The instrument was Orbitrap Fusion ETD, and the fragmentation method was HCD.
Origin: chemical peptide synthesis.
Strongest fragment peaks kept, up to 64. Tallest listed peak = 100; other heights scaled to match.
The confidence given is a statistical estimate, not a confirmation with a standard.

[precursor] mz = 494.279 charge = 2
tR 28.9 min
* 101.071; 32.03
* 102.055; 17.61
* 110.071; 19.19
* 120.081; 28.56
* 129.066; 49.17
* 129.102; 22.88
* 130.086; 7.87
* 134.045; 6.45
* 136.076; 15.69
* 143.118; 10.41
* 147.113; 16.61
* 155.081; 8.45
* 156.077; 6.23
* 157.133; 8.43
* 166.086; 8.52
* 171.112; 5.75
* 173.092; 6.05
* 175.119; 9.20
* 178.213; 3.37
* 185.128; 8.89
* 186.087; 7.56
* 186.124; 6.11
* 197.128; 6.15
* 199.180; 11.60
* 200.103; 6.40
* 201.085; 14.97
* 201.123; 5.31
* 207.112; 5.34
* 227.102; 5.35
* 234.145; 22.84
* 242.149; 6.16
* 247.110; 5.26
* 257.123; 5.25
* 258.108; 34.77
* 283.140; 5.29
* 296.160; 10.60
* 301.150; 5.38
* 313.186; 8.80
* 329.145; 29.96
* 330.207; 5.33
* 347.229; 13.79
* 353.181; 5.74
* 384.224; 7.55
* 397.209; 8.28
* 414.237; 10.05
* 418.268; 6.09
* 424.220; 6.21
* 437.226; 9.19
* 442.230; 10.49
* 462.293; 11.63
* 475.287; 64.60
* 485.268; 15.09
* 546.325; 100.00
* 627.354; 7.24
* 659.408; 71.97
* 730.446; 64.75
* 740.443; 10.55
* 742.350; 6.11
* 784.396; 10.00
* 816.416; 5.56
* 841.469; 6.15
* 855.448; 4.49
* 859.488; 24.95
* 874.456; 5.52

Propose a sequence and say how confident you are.
GAEALAGALSK
Confidence in the match: almost certain

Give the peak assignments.
ion	m/z
a2	101.071
immonium E	102.055
b2	129.066
y1-H2O	129.102
y1-NH3	130.086
y1	147.113
internal AL-CO	157.133
internal AE-CO	173.092
internal AL	185.128
internal AGA	200.103
internal AE	201.085
internal LS	201.123
y2	234.145
internal LAG	242.149
b3	258.108
a4	301.150
internal ALAG	313.186
b4	329.145
y7^2+	330.207
y3	347.229
a5	414.237
y4	418.268
b5-H2O	424.220
b5	442.230
y5	475.287
prec-H2O^2+	485.268
y6	546.325
y7	659.408
y8	730.446
y9	859.488